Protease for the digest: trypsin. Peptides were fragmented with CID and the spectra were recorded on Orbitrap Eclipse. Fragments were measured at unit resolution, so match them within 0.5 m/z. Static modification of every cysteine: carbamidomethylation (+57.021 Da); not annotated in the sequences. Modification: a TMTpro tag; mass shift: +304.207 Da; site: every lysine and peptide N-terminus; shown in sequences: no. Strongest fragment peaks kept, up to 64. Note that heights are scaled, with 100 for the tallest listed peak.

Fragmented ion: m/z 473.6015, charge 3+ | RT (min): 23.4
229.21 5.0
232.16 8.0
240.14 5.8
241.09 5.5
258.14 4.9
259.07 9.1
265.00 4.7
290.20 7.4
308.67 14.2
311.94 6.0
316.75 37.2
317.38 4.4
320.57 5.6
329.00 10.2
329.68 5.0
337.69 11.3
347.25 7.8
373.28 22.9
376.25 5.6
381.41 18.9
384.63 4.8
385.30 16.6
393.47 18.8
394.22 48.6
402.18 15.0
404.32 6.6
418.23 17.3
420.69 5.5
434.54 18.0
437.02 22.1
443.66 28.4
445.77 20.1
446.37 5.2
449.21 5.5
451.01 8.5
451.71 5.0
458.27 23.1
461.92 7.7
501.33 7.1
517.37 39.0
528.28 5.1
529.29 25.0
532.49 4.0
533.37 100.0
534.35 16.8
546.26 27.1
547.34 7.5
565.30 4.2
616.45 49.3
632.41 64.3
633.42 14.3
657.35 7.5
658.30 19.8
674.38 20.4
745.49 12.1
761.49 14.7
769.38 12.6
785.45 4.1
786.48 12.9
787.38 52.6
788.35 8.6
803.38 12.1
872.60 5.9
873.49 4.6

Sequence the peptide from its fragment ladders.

Neutral mass 1417.783 Da (precursor m/z 473.6015, 3+).

From the C-terminus, the y series, with water plus one proton (19.018) as its origin:
y2 290.20: +271.18 = a gap that may be D + R (this step gives no order)
y3 418.23: +128.03 = Q
y4 546.26: +128.03 = Q
y5 674.38: +128.12 = Q
y6 803.38: +129.00 = E
Gap from the last y ion to MH+: 615.41 = an open gap

Start at 1.007 (a proton) and follow the b series from the N-terminus:
b1 404.32: +403.31 = V with the terminal +304.21
b2 517.37: +113.05 = L/I
b3 616.45: +99.08 = V
b4 745.49: +129.04 = E

What the steps support is VLVEQQQ[271.18 Da]; they leave the rest open. L = Leu or Ile.

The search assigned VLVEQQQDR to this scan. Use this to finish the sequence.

271.18 = DR (calculated 271.128)
Total: 1417.785 Da calculated, 1417.783 Da from the precursor.

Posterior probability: 0.99
Fragment ions:
290.20 y2
418.23 y3
546.26 y4
674.38 y5
337.69 y5^2
803.38 y6
402.18 y6^2
451.71 y7^2
404.32 b1
517.37 b2
616.45 b3
745.49 b4
373.28 b4^2
501.33 b6^2
565.30 b7^2
528.28 y4-H2O
529.29 y4-NH3
657.35 y5-NH3
376.25 a1
547.34 y4 13C